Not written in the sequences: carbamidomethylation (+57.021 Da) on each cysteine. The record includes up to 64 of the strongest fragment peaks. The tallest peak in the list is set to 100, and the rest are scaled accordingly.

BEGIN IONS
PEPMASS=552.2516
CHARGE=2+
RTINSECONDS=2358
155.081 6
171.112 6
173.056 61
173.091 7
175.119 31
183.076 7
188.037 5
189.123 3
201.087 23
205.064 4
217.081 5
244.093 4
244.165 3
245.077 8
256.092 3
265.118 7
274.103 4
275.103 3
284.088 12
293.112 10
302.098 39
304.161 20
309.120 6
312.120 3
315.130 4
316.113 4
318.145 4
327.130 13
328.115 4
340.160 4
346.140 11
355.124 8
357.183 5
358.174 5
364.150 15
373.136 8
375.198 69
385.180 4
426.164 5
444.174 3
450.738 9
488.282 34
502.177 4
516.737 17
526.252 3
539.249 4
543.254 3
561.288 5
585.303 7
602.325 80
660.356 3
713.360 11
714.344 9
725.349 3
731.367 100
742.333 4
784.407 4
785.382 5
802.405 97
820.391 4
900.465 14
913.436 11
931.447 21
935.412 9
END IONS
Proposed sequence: GDEAENIAER (very strong, 99%)
Mods: none
Molecular formula: C43H70N14O20
Explained intensity: 78%
Bonds covered: 8 of 9
Protein match: Phosphate-specific transport system accessory protein PhoU homolog (phoU, O67053)
Protein positions: 92-101
Neutral mass: 1102.489 Da
Specificity: one end was not made by the enzyme
Order not shown by the fragments: G1-D2
Labelled peaks: y1 175.119 | y2 304.161 | y3 375.198 | y4 488.282 | y5 602.325 | y6 731.367 | y7 802.405 | y8 931.447 | b2 173.056 | b3 302.098 | b4 373.136 | b5 502.177 | y3-H2O 357.183 | y3-NH3 358.174 | y5-NH3 585.303 | y6-H2O 713.360 | y6-NH3 714.344 | y7-NH3 785.382 | y8-H2O 913.436 | b3-H2O 284.088 | b4-H2O 355.124 | a3 274.103 | internal-EA-CO 173.091 | internal-EA-H2O 183.076 | internal-EA 201.087 | internal-DE-CO 217.081 | internal-EN 244.093 | internal-DE 245.077 | internal-AEN 315.130 | internal-DEA 316.113 | internal-EAEN 444.174

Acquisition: Taxonomy: Aquifex aeolicus. Recorded for this sample: strain: VF5; material: cells; medium: SME mineral medium with thiosulfate under H2/CO2; time: late exponential phase; extract: total protein extract (5% SDS), S-Trap digestion. The protease here was trypsin. Tandem mass spectra were obtained on Q Exactive by means of HCD fragmentation.